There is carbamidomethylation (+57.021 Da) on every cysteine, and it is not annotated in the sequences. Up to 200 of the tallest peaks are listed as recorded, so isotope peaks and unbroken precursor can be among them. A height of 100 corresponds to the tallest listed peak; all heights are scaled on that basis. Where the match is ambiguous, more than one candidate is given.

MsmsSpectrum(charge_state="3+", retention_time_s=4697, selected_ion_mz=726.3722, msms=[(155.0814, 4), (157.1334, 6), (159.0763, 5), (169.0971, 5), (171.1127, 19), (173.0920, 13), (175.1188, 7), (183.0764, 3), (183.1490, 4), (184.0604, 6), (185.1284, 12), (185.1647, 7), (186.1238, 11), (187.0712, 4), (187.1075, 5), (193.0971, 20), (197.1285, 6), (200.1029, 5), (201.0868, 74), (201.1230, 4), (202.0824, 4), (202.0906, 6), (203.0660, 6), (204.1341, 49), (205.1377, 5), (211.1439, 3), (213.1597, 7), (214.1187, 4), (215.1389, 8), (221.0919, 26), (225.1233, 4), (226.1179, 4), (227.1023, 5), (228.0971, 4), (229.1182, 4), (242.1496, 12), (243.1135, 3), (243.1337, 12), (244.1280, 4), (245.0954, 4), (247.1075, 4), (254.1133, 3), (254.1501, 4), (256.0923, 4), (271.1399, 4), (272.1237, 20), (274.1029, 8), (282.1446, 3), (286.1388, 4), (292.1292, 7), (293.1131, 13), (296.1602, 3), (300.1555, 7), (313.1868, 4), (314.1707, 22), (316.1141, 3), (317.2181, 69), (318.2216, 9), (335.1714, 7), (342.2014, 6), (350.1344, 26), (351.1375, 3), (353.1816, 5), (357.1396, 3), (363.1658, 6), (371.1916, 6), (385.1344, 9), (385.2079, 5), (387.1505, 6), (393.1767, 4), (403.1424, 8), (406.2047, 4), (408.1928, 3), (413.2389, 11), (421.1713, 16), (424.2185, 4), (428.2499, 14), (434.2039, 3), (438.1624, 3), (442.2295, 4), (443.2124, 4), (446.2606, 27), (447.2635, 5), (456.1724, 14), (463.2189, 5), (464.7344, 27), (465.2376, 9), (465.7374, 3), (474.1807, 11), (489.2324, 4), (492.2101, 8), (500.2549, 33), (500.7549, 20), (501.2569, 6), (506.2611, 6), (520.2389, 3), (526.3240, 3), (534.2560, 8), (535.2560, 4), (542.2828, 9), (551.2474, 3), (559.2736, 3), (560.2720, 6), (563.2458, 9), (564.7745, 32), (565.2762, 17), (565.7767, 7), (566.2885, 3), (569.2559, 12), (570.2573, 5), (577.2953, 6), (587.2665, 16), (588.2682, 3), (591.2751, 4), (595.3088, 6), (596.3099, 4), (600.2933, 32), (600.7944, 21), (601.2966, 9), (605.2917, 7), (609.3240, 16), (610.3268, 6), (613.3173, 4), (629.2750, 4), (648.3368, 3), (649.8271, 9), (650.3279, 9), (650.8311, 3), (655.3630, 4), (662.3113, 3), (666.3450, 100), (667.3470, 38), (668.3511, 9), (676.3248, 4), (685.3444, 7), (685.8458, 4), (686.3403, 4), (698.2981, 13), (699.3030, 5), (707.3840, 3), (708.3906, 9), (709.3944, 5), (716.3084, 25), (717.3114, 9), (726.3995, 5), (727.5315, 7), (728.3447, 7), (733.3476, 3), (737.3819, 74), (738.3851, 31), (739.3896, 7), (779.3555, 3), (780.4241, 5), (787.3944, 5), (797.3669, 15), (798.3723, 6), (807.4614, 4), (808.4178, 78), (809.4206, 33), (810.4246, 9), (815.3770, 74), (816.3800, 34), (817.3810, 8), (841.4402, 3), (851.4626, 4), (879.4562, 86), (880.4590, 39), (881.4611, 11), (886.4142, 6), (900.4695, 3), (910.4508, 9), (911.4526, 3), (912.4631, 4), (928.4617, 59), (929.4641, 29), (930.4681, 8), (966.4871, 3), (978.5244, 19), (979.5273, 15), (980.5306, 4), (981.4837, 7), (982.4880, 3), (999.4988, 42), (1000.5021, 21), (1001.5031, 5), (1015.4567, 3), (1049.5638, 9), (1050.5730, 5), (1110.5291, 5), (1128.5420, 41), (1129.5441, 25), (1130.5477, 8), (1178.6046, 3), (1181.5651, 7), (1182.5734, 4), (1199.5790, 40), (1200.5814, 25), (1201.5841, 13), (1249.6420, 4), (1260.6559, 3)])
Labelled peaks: int. AL-CO 157.1334, int. N(deam)A-CO 159.0763, int. AV 171.1127, int. AE-CO 173.0920, int. AE-H2O 183.0764, int. AL 185.1284, int. VI-CO 185.1647, y2-H2O 186.1238, int. N(deam)A 187.0712, y2-NH3 187.1075, int. GY-CO 193.0971, int. AAG 200.1029, int. AE 201.0868, int. EV-CO 201.1230, int. AE iso1 202.0906, b2 203.0660, y2 204.1341, y2 iso1 205.1377, int. VI 213.1597, int. AAA 214.1187, int. LE-CO 215.1389, int. GY 221.0919, int. LE-H2O 225.1233, int. EV 229.1182, int. AVA 242.1496, int. LE 243.1337, int. AEA-H2O 254.1133, b3-H2O 256.0923, int. AAAG 271.1399, int. AEA 272.1237, b3 274.1029, int. EAV-H2O 282.1446, int. AGY 292.1292, int. YE 293.1131, y5-H2O++ 296.1602, int. EAV 300.1555, int. AVAA 313.1868, int. EAL 314.1707, int. N(deam)AE 316.1141, y3 317.2181, y3 iso1 318.2216, int. LEV 342.2014, int. GYE 350.1344, int. GYE iso1 351.1375, int. AAGY 363.1658, int. AEAV 371.1916, b4-H2O 385.1344, int. AEAL 385.2079, int. N(deam)AEA 387.1505, b4 403.1424, int. ALEV 413.2389, int. AGYE 421.1713, y4-H2O 428.2499, int. EALE 443.2124, y4 446.2606, y4 iso1 447.2635, b5-H2O 456.1724, int. GYEL 463.2189, b5 474.1807, a6 559.2736, b6-H2O 569.2559, b6-H2O iso1 570.2573, b6 587.2665, b6 iso1 588.2682, y5 609.3240, y5 iso1 610.3268, y6-H2O 648.3368, y6 666.3450, y6 iso1 667.3470, y6 iso2 668.3511, b7-H2O 698.2981, b7-H2O iso1 699.3030, b7 716.3084, b7 iso1 717.3114, y7 737.3819, y7 iso1 738.3851, y7 iso2 739.3896, b8-H2O 797.3669, b8-H2O iso1 798.3723, y8 808.4178, y8 iso1 809.4206, y8 iso2 810.4246, b8 815.3770, b8 iso1 816.3800, b8 iso2 817.3810, y9 879.4562, y9 iso1 880.4590, y9 iso2 881.4611, a9 900.4695, b9-H2O 910.4508, b9-H2O iso1 911.4526, b9-H2O iso2 912.4631, b9 928.4617, b9 iso1 929.4641, b9 iso2 930.4681, y10 978.5244, y10 iso1 979.5273, y10 iso2 980.5306, b10-H2O 981.4837, b10-H2O iso1 982.4880, b10 999.4988, b10 iso1 1000.5021, b10 iso2 1001.5031, y11 1049.5638, y11 iso1 1050.5730, b11-H2O 1110.5291, b11 1128.5420, b11 iso1 1129.5441, b11 iso2 1130.5477, y12 1178.6046, b12-H2O 1181.5651, b12-H2O iso1 1182.5734, b12 1199.5790, b12 iso1 1200.5814, b12 iso2 1201.5841, y13 1249.6420
Interpretation: SN(deam)AEALEVIAEAVAAAGYELGK [0.98]
Modifications: deamidation on N2; Formula: C95H153N23O35; Calculated mass: 2176.0899 Da; Precursor error: +2.2 ppm; Explained intensity: 77%; Backbone bonds with an ion: 19 of 21; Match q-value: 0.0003; Protein match: Enolase (eno, B6EKL8); Residues: 218-239; Species: Aliivibrio salmonicida; Order not fixed by the main ion series: S1-N2, G21-K22

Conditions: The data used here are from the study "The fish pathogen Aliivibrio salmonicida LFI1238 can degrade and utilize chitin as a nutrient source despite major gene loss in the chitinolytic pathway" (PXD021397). The sample material stems from Aliivibrio salmonicida LFI1238. Conditions of this sample: strain: LFI1238; medium: minimal medium with 1% beta-chitin as sole carbon source; time: mid-exponential phase. Peptides were generated by digestion with trypsin. Fragment spectra were generated by HCD and measured on Q Exactive.